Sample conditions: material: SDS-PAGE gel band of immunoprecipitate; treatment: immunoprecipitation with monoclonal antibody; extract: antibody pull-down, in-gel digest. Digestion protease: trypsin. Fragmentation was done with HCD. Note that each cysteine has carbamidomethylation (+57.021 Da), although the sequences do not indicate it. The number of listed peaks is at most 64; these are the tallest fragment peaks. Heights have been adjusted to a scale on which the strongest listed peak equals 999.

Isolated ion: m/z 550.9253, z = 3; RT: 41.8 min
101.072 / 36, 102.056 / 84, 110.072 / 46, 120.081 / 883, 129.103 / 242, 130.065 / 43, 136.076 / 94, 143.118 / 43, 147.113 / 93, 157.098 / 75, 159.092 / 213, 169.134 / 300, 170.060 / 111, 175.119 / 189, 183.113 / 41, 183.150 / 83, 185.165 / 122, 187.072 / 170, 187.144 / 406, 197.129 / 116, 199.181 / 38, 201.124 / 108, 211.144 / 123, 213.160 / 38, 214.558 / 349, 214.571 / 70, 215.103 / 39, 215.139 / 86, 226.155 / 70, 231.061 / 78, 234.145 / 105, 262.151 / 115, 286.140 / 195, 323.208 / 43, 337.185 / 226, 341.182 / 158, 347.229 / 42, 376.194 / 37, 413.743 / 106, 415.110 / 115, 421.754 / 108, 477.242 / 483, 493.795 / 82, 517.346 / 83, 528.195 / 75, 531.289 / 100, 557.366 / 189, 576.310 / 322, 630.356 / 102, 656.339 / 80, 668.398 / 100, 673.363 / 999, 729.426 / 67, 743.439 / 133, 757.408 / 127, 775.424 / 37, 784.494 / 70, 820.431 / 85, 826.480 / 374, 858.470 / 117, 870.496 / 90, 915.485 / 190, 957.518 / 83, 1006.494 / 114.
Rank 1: VDDDSLGEFPVTNSR, 99%
Modifications: none
Calculated monoisotopic mass: 1649.7533 Da
Precursor error: +0.5 ppm
Cleavages seen: 9 of 14
Source protein: Zinc finger protein ubi-d4 (DPF2, Q92785)
Residues: 138-152
Taxon: Homo sapiens
Residues the ladder does not order: V1-D2, D3-L6, G7-E8
Peaks accounted for:
Imm-E	102.06
Imm-F	120.08
y1	175.12
b2	215.10
y2	262.15
y6^2+	337.19
y3	376.19
y4	477.24
y5	576.31
y6-17	656.34
y6	673.36
y7	820.43
y9	1006.49